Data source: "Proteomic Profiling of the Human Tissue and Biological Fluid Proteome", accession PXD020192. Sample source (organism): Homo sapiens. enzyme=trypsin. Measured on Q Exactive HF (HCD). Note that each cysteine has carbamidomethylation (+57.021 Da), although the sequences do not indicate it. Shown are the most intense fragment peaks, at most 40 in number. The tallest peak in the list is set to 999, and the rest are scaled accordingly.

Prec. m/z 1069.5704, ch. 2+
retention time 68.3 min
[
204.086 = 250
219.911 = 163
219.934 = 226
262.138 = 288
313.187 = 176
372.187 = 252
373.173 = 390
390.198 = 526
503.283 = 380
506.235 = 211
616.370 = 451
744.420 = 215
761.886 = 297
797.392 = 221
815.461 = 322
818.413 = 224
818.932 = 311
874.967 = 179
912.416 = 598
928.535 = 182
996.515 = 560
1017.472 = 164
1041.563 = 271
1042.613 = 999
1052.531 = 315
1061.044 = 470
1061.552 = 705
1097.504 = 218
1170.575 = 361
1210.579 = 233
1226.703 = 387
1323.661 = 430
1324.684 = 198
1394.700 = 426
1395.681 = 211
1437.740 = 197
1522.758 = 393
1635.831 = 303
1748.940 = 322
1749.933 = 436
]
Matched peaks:
mz,ion
262.138,y2
313.187,internal LAQ
372.187,y3-H2O
373.173,y3-NH3
390.198,y3
503.283,y4
506.235,b4
616.370,y5
744.420,y6
761.886,b13^2
797.392,b6
815.461,y7
818.413,b14^2
874.967,b15^2
912.416,b7
928.535,y8
996.515,b17^2
1061.044,p-NH3^2
1061.552,p-NH3^2 iso1
1097.504,b9
1210.579,b10
1226.703,y11
1323.661,b11
1394.700,b12
1522.758,b13
1635.831,b14
1748.940,b15
1749.933,b15 iso1
Peptide call: YRGEYKDNALLAQLIQDK
Certainty: very strong
Molecular formula: C95H152N26O30 | Precursor error: +4.4 ppm | Backbone bonds with an ion: 12 of 17 | Source protein: Syntaxin-binding protein 1 (STXBP1, P61764) | Position in protein: 191-208